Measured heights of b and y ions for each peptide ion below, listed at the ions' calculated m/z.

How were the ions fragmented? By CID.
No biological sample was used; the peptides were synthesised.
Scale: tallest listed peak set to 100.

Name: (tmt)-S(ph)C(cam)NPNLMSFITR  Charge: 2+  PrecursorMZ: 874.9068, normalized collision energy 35
276.1666 1 y2
377.6995 11 y6^2
389.2507 5 y3
397.1686 13 b1
434.2415 2 y7^2
491.2629 4 y8^2
536.3191 10 y4
539.7893 5 y9^2
557.1992 4 b2
596.8108 5 y10^2
623.3511 30 y5
671.2421 58 b3
676.8261 3 y11^2
754.3916 29 y6
768.2949 5 b4
867.4757 8 y7
882.3378 5 b5
981.5186 5 y8
995.4219 16 b6
1078.5714 100 y9
1126.4624 27 b7
1192.6143 16 y10
1213.4944 2 b8
1352.6449 27 y11
1360.5629 3 b9
1473.6469 7 b10
1574.6946 2 b11

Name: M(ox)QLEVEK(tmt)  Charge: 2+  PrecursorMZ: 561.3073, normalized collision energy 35
276.1013 38 b2
367.2183 2 y4^2
376.2757 57 y1
389.1853 53 b3
423.7603 2 y5^2
487.7896 7 y6^2
505.3183 100 y2
518.2279 61 b4
604.3867 88 y3
617.2963 44 b5
733.4293 98 y4
746.3389 19 b6
846.5134 63 y5
974.5720 1 y6

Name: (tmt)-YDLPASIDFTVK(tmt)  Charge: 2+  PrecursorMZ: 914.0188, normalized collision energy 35
376.2757 20 y1
393.2336 8 b1
475.3441 6 y2
508.2605 100 b2
576.3918 9 y3
621.3445 42 b3
718.3973 4 b4
723.4603 51 y4
789.4344 9 b5
838.4872 18 y5
876.4664 8 b6
951.5712 4 y6
989.5505 6 b7
1038.6033 10 y7
1104.5775 42 b8
1109.6404 5 y8
1206.6931 70 y9
1251.6459 5 b9
1319.7772 33 y10
1352.6936 4 b10
1434.8042 9 y11
1451.7620 5 b11

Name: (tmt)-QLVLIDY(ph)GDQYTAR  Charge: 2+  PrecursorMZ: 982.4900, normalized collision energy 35
347.2037 3 y3
358.2288 33 b1
471.3128 42 b2
510.2671 8 y4
527.2055 2 y8^2
570.3813 69 b3
638.3256 81 y5
683.4653 58 b4
753.3526 14 y6
796.5494 42 b5
810.3741 14 y7
911.5764 100 b6
1053.4037 67 y8
1154.6060 9 b7
1168.4307 43 y9
1211.6274 4 b8
1281.5148 37 y10
1326.6544 64 b9
1394.5988 58 y11
1454.7130 9 b10
1493.6672 26 y12
1606.7512 20 y13
1617.7764 3 b11
1718.8240 4 b12
1789.8611 5 b13

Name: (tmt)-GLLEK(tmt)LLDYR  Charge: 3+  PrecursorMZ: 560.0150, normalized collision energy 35
175.1190 2 y1
338.1823 100 y2
400.2757 1 b2
500.3338 3 b5^2
513.3598 1 b3
613.4178 2 b7^2
642.4024 2 b4
670.9313 65 b8^2
752.4630 2 b9^2

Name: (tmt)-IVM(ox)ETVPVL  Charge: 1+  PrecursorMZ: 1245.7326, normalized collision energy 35
442.3227 2 b2
589.3581 2 b3
718.4007 5 b4
819.4484 23 b5
918.5168 100 b6
1015.5695 2 b7
1114.6379 24 b8

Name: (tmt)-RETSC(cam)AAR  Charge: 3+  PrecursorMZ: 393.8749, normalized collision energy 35
159.1002 1 y3^2
175.1190 40 y1
193.6393 13 b1^2
239.1156 8 y4^2
246.1561 23 y2
258.1606 21 b2^2
282.6316 5 y5^2
308.6844 11 b3^2
317.1932 55 y3
352.2004 10 b4^2
386.2713 16 b1
432.2158 24 b5^2
467.7343 100 b6^2
477.2238 51 y4
503.2529 93 b7^2
515.3139 2 b2
564.2559 29 y5
616.3616 1 b3
665.3035 15 y6
794.3461 3 y7

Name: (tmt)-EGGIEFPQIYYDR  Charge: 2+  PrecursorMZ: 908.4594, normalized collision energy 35
290.1459 1 y2
359.2128 18 b1
416.2343 10 b2
453.2092 5 y3
473.2557 27 b3
586.3398 31 b4
616.2725 22 y4
715.3824 100 b5
729.3566 10 y5
857.4152 3 y6
862.4508 95 b6
954.4680 68 y7
959.5035 3 b7
1087.5621 32 b8
1101.5364 75 y8
1200.6462 35 b9
1230.5790 35 y9
1343.6631 8 y10
1363.7096 14 b10
1400.6844 10 y11
1457.7059 46 y12
1526.7728 5 b11
1641.7998 63 b12

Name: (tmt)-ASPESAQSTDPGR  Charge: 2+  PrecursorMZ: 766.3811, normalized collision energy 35
301.2073 2 b1
329.1932 67 y3
388.2393 4 b2
614.3347 5 b4
701.3668 4 b5
772.4039 2 b6
900.4624 4 b7
918.4276 4 y9
1144.5229 6 y11
1203.5691 100 b10
1231.5549 3 y12

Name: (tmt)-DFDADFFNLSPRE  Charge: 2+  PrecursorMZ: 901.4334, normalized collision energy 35
345.1971 12 b1
401.2143 5 y3
488.2463 6 y4
492.2656 6 b2
562.7722 3 y9^2
601.3304 5 y5
607.2925 76 b3
655.8042 1 y11^2
678.3297 9 b4
715.3734 8 y6
729.3384 1 y12^2
793.3566 91 b5
827.9068 28 b12^2
862.4418 12 y7
940.4250 14 b6
1009.5101 100 y8
1087.4934 10 b7
1124.5371 11 y9
1195.5742 65 y10
1201.5364 12 b8
1310.6012 9 y11
1314.6204 11 b9
1401.6525 11 b10
1457.6696 12 y12

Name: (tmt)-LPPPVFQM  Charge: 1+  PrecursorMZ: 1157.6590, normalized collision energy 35
621.3065 4 y5
718.3593 9 y6
733.4810 1 b5
815.4120 100 y7
880.5494 2 b6
1008.6080 4 b7